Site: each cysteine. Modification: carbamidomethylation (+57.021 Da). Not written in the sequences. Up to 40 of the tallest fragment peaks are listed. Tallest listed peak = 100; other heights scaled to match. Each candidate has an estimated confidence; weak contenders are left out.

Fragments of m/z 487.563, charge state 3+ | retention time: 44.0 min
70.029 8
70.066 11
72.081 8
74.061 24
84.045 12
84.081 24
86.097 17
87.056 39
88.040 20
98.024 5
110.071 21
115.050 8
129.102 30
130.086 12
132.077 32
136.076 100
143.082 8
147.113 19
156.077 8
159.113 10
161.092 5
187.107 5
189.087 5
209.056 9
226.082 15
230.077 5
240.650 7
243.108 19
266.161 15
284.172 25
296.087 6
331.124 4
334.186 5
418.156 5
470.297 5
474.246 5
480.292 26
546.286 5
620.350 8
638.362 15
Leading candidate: NQSTNDYGTPVHK
Confidence: fairly high, 90%
Alternative assignments: nothing close
Chemical formula: C61H93N19O23 | Share of listed intensity explained: 79% | Bond coverage: 5 of 12 | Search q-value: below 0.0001 | Neutral mass: 1459.667 Da
Peak labels: 70.066: imm(P) | 72.081: imm(V) | 74.061: y1++ | 84.045: imm(Q-NH3) | 84.081: imm(K-NH3) | 87.056: a1 | 88.040: imm(D) | 110.071: imm(H) | 129.102: y1-H2O | 130.086: y1-NH3 | 136.076: imm(Y) | 147.113: y1 | 161.092: internal ST-CO | 189.087: internal ST | 226.082: b2-NH3 | 230.077: internal ND | 240.650: y4++ | 243.108: b2 | 266.161: y2-H2O | 284.172: y2 | 331.124: internal TND | 334.186: internal PVH | 418.156: internal STND | 480.292: y4 | 620.350: y6-H2O | 638.362: y6

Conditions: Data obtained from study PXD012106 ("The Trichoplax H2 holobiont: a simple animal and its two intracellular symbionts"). The sample analysed here came from Trichoplax sp. H2. Experimental condition: material: whole animals. The peptides result from digestion with trypsin. The instrument in this experiment was Q Exactive; ions were fragmented by HCD.